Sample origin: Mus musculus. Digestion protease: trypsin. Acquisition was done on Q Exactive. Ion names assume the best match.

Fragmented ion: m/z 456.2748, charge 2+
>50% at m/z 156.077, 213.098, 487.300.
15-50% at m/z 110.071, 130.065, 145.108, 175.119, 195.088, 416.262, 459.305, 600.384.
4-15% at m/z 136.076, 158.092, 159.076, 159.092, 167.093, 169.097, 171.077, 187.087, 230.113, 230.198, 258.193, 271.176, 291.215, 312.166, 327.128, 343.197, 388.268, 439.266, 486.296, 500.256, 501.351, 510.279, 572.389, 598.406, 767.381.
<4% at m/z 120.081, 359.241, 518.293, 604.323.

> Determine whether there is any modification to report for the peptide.
Reportable modification: yes; an iTRAQ 4-plex tag on the N-terminus.

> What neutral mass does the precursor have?
910.535 Da = 2 × (m/z − 1.00728).

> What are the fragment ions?
156.077 (y1), 213.098 (y2), 312.166 (y3), 258.193 (b1), 359.241 (b2), 416.262 (b3), 487.300 (b4), 600.384 (b5), 195.088 (y2-H2O), 230.198 (a1), 388.268 (a3), 459.305 (a4), 572.389 (a5), 159.076 (TG internal), 230.113 (TGA internal), 343.197 (TGAI internal), 110.071 (imm H), 145.108 (intact tag)

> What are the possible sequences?
[+144.1021]-LTGAIVGH
Est. probability: 99%
Runners-up: none close

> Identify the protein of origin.
Probable D-lactate dehydrogenase, mitochondrial (Ldhd, Q7TNG8), residues 391 to 398.